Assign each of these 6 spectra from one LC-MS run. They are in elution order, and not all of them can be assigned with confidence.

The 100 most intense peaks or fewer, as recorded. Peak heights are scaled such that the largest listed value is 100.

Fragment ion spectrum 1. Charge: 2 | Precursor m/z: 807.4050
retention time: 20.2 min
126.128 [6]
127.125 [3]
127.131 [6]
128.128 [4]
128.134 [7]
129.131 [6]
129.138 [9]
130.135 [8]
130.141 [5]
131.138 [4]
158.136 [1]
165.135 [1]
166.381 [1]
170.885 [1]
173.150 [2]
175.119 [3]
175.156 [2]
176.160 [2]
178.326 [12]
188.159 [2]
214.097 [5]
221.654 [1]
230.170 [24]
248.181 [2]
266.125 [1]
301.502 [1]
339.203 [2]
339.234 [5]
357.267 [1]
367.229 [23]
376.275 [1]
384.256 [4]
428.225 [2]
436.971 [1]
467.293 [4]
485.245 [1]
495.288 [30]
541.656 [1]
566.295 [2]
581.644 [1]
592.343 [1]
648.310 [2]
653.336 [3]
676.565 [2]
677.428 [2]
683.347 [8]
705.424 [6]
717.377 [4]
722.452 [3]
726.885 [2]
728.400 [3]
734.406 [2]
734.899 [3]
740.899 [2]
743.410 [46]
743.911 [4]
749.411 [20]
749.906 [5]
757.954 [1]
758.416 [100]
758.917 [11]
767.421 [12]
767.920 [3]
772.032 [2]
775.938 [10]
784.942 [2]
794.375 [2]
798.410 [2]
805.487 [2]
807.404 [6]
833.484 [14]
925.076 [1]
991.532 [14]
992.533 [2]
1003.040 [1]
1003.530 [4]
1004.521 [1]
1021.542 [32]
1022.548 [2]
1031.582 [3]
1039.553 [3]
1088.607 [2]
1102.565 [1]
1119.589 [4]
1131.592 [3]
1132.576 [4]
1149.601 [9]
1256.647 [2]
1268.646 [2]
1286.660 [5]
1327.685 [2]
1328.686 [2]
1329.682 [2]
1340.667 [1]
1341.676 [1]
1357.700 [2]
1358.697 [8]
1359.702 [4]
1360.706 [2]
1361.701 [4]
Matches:
1. (+229.16)-HQPLQPTGPS(+79.97)SR (tentative, 55%)
2. (+229.16)-HQPLQPTGPSS(+79.97)R (tentative, 40%)
Too few site-determining ions to place the modification firmly.
Protein: Histidine-rich calcium-binding protein (Hrc, Q9WVE4)
Fragment assignments (best match):
126.13: tag reporter
127.13: tag reporter
127.13: tag reporter
128.13: tag reporter
128.13: tag reporter
129.13: tag reporter
129.14: tag reporter
130.14: tag reporter
130.14: tag reporter
131.14: tag reporter
175.12: y1+
230.17: cleaved tag
339.20: internal QPL
339.23: a1+
367.23: b1+
428.23: y4-H3PO4+
467.29: a2+
485.25: y5-H3PO4+
495.29: b2+
592.34: b3+
677.43: a4+
683.35: y7-H3PO4+
705.42: b4+
758.42: parent-H3PO4++
758.92: parent-H3PO4++ iso1
805.49: a5+
807.40: parent++
833.48: b5+
1021.54: y10-H3PO4+
1022.55: y10-H3PO4+ iso1
1031.58: b7+
1088.61: b8+
1149.60: y11-H3PO4+

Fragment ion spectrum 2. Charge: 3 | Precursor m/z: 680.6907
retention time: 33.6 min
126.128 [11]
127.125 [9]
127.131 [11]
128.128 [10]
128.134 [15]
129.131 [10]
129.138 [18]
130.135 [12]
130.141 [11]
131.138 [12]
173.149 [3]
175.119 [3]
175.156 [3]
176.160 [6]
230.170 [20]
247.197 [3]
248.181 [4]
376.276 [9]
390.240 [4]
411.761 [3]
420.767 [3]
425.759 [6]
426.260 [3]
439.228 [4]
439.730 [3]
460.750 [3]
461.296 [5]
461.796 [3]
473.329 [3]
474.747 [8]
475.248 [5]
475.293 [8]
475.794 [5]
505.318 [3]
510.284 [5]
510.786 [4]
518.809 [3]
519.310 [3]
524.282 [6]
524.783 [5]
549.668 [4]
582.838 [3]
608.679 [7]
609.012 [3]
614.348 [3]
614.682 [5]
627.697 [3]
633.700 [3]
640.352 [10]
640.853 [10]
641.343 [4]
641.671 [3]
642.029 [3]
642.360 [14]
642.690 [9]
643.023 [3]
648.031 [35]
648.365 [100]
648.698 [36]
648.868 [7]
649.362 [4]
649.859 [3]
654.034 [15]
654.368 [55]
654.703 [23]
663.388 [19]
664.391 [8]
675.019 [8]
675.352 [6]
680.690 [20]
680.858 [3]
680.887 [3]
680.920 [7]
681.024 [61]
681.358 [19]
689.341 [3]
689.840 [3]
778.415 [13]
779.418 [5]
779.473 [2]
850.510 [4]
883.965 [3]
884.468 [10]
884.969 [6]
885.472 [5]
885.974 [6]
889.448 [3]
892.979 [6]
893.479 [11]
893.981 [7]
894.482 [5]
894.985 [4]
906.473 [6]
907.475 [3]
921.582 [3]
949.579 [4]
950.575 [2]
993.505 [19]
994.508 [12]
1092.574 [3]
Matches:
1. (+229.16)-S(+79.97)RPLNAVSQDGK(+229.16)ET (confident, 99%)
Elemental formula: C77[13C]8H145N22[15N]2O31P; Monoisotopic mass: 2039.0454 Da; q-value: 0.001
Fragment assignments:
126.13: tag reporter
127.13: tag reporter
127.13: tag reporter
128.13: tag reporter
128.13: tag reporter
129.13: tag reporter
129.14: tag reporter
130.14: tag reporter
130.14: tag reporter
131.14: tag reporter
230.17: cleaved tag
390.24: b5-H3PO4++
425.76: b6-H3PO4++
426.26: b6-H3PO4++ iso1
439.23: b5++
439.73: b5++ iso1
474.75: b6++
475.25: b6++ iso1
475.29: b7-H3PO4++
475.79: b7-H3PO4++ iso1
518.81: b8-H3PO4++
519.31: b8-H3PO4++ iso1
524.28: b7++
524.78: b7++ iso1
582.84: b9-H3PO4++
640.35: b10-H3PO4++
640.85: b10-H3PO4++ iso1
648.03: parent-H3PO4+++
663.39: y4+
664.39: y4+ iso1
675.02: parent-NH3+++
675.35: parent-NH3+++ iso1
680.69: parent+++
689.34: b10++
689.84: b10++ iso1
778.42: y5+
779.42: y5+ iso1
779.47: b5-H3PO4+
850.51: b6-H3PO4+
889.45: y6-NH3+
906.47: y6+
907.48: y6+ iso1
949.58: b7-H3PO4+
950.58: b7-H3PO4+ iso1
993.51: y7+
994.51: y7+ iso1
1092.57: y8+

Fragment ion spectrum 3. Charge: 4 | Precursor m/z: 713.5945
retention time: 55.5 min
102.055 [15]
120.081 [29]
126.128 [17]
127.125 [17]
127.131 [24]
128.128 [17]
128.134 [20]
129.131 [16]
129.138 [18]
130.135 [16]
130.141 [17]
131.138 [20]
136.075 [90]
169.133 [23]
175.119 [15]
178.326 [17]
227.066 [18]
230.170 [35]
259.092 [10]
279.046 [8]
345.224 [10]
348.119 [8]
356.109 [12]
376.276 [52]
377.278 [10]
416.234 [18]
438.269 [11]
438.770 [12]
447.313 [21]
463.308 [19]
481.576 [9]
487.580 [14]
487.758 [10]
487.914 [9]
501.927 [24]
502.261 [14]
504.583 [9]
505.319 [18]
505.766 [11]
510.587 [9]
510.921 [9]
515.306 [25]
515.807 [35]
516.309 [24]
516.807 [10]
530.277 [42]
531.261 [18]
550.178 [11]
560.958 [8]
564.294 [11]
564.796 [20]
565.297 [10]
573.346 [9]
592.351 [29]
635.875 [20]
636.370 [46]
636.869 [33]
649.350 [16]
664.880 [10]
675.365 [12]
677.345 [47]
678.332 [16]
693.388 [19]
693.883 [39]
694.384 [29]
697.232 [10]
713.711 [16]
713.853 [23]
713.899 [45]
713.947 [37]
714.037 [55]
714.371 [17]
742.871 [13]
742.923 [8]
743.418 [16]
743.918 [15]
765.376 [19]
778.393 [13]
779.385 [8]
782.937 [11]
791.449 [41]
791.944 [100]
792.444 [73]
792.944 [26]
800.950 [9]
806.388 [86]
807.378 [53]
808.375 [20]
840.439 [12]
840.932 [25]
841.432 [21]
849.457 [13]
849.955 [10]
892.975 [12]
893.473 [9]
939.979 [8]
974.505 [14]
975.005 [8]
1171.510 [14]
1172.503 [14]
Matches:
1. (+229.16)-ADNFEYSDPVDGS(+79.97)ISK(+229.16)N(+0.98)QGLR (tentative, 45%)
2. (+229.16)-ADNFEYSDPVDGS(+79.97)ISK(+229.16)NQ(+0.98)GLR (tentative, 40%)
Protein: Phosphoglucomutase-1 (Pgm1, Q9D0F9)
Fragment assignments (best match):
102.06: imm(E)
120.08: imm(F)
126.13: tag reporter
127.13: tag reporter
127.13: tag reporter
128.13: tag reporter
128.13: tag reporter
129.13: tag reporter
129.14: tag reporter
130.14: tag reporter
130.14: tag reporter
131.14: tag reporter
136.08: imm(Y)
175.12: y1+
230.17: cleaved tag
345.22: y3+
416.23: b2+
530.28: b3+
560.96: y13+++
573.35: y8++
636.37: y10-H3PO4++
636.87: y10-H3PO4++ iso1
649.35: a4+
677.35: b4+
693.88: y11-H3PO4++
694.38: y11-H3PO4++ iso1
742.87: y11++
743.42: y12-H3PO4++
743.92: y12-H3PO4++ iso1
778.39: a5+
791.94: y13-H3PO4++
792.44: y13-H3PO4++ iso1
792.94: y13-H3PO4++ iso2
806.39: b5+
840.93: y13++
841.43: y13++ iso1
849.46: y14-H3PO4++
849.96: y14-H3PO4++ iso1
892.98: y15-H3PO4++
893.47: y15-H3PO4++ iso1
974.51: y16-H3PO4++
975.01: y16-H3PO4++ iso1
1171.51: b8+

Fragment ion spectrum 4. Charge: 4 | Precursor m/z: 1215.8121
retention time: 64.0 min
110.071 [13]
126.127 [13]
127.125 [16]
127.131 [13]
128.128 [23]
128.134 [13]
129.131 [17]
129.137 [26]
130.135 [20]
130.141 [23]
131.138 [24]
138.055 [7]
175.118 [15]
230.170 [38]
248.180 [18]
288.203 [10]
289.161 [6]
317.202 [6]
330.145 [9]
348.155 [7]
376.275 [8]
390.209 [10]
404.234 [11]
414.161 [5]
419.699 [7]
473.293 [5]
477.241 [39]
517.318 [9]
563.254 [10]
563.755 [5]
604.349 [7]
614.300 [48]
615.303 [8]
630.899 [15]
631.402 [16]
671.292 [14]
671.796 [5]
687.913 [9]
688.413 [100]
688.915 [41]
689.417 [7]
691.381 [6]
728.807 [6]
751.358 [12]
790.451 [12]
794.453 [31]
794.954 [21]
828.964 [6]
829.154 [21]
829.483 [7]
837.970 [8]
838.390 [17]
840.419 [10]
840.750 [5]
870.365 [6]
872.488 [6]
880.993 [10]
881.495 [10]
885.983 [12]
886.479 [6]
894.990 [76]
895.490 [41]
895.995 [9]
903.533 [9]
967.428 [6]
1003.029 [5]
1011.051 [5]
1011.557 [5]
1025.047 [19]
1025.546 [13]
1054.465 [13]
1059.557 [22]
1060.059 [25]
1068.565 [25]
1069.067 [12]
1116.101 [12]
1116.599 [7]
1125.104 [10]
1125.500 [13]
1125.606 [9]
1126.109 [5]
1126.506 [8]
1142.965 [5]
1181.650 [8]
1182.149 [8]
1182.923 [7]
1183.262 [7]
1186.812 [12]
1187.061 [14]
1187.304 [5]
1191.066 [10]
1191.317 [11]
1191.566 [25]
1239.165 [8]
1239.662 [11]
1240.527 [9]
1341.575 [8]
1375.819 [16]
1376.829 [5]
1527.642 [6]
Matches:
1. (+229.16)-SSISSVLK(+229.16)DPDSNPYSLLDNTES(+79.97)DQTADTDASESHHSTNR as its M+1 isotope (leaning, 75%)
2. (+229.16)-SSISSVLK(+229.16)DPDSNPYSLLDNT(+79.97)ESDQTADTDASESHHSTNR as its M+1 isotope (doubtful, 25%)
Too few site-determining ions to place the modification firmly.
Protein: RNA-binding protein FXR1 (Fxr1, Q61584)
Fragment assignments (best match):
110.07: imm(H)
126.13: tag reporter
127.13: tag reporter
127.13: tag reporter
128.13: tag reporter
128.13: tag reporter
129.13: tag reporter
129.14: tag reporter
130.14: tag reporter
130.14: tag reporter
131.14: tag reporter
175.12: y1+
230.17: cleaved tag
289.16: y2+
317.20: b1+
330.15: internal PYS-H2O
348.16: internal PYS
390.21: y3+
404.23: b2+
414.16: internal PDSN
419.70: y7++
473.29: internal K(+229.16)D
477.24: y4+
517.32: b3+
563.25: y10++
563.76: y10++ iso1
604.35: b4+
614.30: y5+
615.30: y5+ iso1
630.90: b8++
631.40: b8++ iso1
671.29: y12++
671.80: y12++ iso1
688.41: b9++
688.92: b9++ iso1
689.42: b9++ iso2
691.38: b5+
728.81: y13++
751.36: y6+
790.45: b6+
794.45: b11++
794.95: b11++ iso1
828.96: b12-H2O++
837.97: b12++
838.39: y7+
870.37: y16-NH3++
885.98: b13-H2O++
886.48: b13-H2O++ iso1
894.99: b13++
895.49: b13++ iso1
896.00: b13++ iso2
903.53: b7+
967.43: y8+
1025.05: b15++
1025.55: b15++ iso1
1054.47: y9+
1059.56: b16-H2O++
1060.06: b16-H2O++ iso1
1068.57: b16++
1069.07: b16++ iso1
1116.10: b17-H2O++
1116.60: b17-H2O++ iso1
1125.10: b17++
1125.50: y10+
1125.61: b17++ iso1
1126.11: b17++ iso2
1126.51: y10+ iso1
1142.97: y21-H3PO4++
1181.65: b18++
1182.15: b18++ iso1
1191.07: parent-H3PO4++++
1191.32: parent-H3PO4++++ iso1
1191.57: parent-H3PO4++++ iso2
1239.17: b19++
1239.66: b19++ iso1
1240.53: y11+
1341.58: y12+
1375.82: b9+
1376.83: b9+ iso1
1527.64: y14+

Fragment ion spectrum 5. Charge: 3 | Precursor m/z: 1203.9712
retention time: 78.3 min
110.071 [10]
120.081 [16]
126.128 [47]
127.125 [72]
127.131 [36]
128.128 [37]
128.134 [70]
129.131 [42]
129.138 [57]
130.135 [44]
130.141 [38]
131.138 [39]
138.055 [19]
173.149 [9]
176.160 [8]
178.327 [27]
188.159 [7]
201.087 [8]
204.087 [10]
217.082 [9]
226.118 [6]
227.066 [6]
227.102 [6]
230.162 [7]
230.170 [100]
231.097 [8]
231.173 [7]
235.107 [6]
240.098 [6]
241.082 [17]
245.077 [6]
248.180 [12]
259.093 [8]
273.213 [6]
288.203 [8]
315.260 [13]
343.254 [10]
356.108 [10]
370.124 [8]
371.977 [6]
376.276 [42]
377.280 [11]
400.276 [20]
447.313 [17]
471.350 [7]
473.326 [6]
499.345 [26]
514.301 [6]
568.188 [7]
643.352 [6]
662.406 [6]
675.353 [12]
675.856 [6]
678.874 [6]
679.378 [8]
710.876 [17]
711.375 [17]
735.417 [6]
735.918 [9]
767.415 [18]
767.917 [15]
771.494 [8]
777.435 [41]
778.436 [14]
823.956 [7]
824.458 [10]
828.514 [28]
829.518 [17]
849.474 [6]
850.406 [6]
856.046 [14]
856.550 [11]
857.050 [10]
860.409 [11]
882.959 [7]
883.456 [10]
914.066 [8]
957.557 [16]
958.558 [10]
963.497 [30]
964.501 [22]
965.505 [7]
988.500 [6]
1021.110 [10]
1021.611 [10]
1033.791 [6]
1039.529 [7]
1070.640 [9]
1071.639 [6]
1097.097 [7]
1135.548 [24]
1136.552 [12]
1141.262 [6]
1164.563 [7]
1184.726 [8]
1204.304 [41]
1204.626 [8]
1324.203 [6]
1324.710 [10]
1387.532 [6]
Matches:
1. (+229.16)-LGVYDADGDGDFDVDDAK(+229.16)VLLEGPGGLAK(+229.16) as its M+1 isotope (confident, 99%)
Elemental formula: C152[13C]12H257N34[15N]3O53; Monoisotopic mass: 3607.8866 Da; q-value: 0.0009
Fragment assignments:
120.08: imm(F)
126.13: tag reporter
127.13: tag reporter
127.13: tag reporter
128.13: tag reporter
128.13: tag reporter
129.13: tag reporter
129.14: tag reporter
130.14: tag reporter
130.14: tag reporter
131.14: tag reporter
230.17: cleaved tag
231.17: cleaved tag iso1
315.26: a1+
343.25: b1+
376.28: y1+
377.28: y1+ iso1
400.28: b2+
447.31: y2+
471.35: a3+
499.35: b3+
662.41: b4+
771.49: y6+
777.44: b5+
778.44: b5+ iso1
828.51: y7+
829.52: y7+ iso1
856.05: y13++
856.55: y13++ iso1
857.05: y13++ iso2
957.56: y8+
958.56: y8+ iso1
963.50: b7+
964.50: b7+ iso1
965.51: b7+ iso2
1070.64: y9+
1071.64: y9+ iso1
1135.55: b9+
1136.55: b9+ iso1

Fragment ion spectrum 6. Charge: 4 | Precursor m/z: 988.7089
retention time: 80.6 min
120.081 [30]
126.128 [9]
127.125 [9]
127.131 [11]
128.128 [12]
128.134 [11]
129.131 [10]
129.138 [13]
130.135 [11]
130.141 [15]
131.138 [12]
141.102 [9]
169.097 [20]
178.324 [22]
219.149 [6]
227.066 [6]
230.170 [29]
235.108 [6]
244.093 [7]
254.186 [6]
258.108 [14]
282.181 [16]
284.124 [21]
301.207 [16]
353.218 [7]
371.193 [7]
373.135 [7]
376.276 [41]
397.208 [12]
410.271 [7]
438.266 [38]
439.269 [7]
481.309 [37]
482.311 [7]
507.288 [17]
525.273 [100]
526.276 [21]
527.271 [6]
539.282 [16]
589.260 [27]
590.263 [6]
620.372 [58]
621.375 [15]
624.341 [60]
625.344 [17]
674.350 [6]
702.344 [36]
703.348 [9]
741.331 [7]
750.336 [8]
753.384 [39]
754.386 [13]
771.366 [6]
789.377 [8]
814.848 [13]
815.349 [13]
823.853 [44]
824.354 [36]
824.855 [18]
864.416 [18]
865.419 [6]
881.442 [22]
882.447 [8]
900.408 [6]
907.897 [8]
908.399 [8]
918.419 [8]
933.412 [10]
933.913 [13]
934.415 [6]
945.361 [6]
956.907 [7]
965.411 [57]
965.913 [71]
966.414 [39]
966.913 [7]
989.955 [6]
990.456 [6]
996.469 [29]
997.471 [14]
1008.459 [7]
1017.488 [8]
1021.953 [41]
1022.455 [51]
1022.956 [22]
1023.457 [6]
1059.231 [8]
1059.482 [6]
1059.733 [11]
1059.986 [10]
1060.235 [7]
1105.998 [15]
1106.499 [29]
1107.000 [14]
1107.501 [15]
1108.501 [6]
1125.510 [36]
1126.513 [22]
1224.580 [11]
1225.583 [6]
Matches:
1. (+229.16)-AHC(+47.98)LSEVEHDTM(+15.99)PADLPAIAADFVEDQEVC(+45.99)K(+229.16) (fairly confident, 90%)
Elemental formula: C161[13C]8H265N39[15N]2O59S4; Monoisotopic mass: 3950.8088 Da; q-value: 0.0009; Protein: Albumin (Alb, P07724)
Fragment assignments:
120.08: imm(F)
126.13: tag reporter
127.13: tag reporter
127.13: tag reporter
128.13: tag reporter
128.13: tag reporter
129.13: tag reporter
129.14: tag reporter
130.14: tag reporter
130.14: tag reporter
131.14: tag reporter
141.10: internal PA-CO
169.10: internal PA
230.17: cleaved tag
244.09: internal DQ
258.11: internal QE
282.18: internal LPA
284.12: internal PAD
301.21: b1+
353.22: internal PAIA
371.19: internal IAAD
373.14: internal EDQ
376.28: y1+
397.21: internal PADL
410.27: a2+
438.27: b2+
439.27: b2+ iso1
525.27: y2+
526.28: y2+ iso1
539.28: internal PAIAAD
589.26: b3+
590.26: b3+ iso1
624.34: y3+
625.34: y3+ iso1
674.35: a4+
702.34: b4+
703.35: b4+ iso1
741.33: b11-H2O++
750.34: b11++
753.38: y4+
754.39: y4+ iso1
771.37: b5-H2O+
789.38: b5+
814.85: b12-H2O++
815.35: b12-H2O++ iso1
823.85: b12++
824.35: b12++ iso1
824.86: b12++ iso2
864.42: y5-NH3+
865.42: y5-NH3+ iso1
881.44: y5+
882.45: y5+ iso1
900.41: b6-H2O+
907.90: b14++
908.40: b14++ iso1
918.42: b6+
965.41: b15++
965.91: b15++ iso1
966.41: b15++ iso2
966.91: b15++ iso3
996.47: y6+
997.47: y6+ iso1
1017.49: b7+
1021.95: b16++
1022.46: b16++ iso1
1022.96: b16++ iso2
1023.46: b16++ iso3
1106.00: b18++
1106.50: b18++ iso1
1107.00: b18++ iso2
1107.50: b18++ iso3
1125.51: y7+
1126.51: y7+ iso1
1224.58: y8+
1225.58: y8+ iso1

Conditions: The sample comes from Mus musculus. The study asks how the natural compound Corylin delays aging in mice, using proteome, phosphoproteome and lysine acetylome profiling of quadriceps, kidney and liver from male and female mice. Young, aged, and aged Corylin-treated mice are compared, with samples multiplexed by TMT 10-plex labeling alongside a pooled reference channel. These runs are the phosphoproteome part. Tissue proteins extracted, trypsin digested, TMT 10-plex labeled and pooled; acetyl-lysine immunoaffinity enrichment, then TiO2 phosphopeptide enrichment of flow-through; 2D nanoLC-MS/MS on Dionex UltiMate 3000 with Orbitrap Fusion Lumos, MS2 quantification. Sample conditions: strain: C57BL/6J; material: quadriceps muscle; extract: TiO2 phosphopeptide enrichment (acetyl-lysine flow-through); sex: male; mixed groups: young, aged, aged + Corylin, pooled reference. Peptides were produced with trypsin as the protease. Measured on Orbitrap Fusion Lumos.